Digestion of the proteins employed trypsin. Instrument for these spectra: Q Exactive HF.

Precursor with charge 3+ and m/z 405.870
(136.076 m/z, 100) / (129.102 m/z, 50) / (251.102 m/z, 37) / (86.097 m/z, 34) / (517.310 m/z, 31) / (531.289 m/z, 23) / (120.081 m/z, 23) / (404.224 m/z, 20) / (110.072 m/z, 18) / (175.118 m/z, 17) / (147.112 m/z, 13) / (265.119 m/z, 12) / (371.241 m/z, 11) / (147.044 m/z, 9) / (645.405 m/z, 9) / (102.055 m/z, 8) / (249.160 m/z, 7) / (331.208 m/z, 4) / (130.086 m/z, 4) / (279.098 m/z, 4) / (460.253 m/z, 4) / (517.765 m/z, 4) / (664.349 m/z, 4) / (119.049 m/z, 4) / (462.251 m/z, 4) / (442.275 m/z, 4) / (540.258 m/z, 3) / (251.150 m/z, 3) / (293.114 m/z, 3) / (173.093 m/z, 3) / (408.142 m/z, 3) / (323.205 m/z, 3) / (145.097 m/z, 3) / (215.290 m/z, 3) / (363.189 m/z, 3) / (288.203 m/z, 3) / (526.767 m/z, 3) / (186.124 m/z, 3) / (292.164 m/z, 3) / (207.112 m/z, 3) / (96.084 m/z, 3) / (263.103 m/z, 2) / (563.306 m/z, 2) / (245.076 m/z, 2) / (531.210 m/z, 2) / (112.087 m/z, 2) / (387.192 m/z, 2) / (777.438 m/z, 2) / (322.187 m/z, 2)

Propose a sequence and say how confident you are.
{"YQ[Deamidated]DYKITQR": 0.99}

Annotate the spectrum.
L/I immonium	86.097
R-NH3 immonium	112.087
Y immonium	136.076
y1	175.118
int(Q[Deamidated]D)	245.076
int(DY-CO)	251.102
a2	265.119
int(DY)	279.098
int(YK)	292.164
b2	293.114
y5++	323.205
y3	404.224
b3	408.142
y7++	462.251
y4	517.310
y8-H2O++	517.765
y8++	526.767
y5	645.405

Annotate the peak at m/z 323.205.
For m/z 323.205, the assignment is y5++: the last 5 residues (KITQR), charge 2+.

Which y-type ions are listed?
y1, y3, y4, y5, y7 and y8.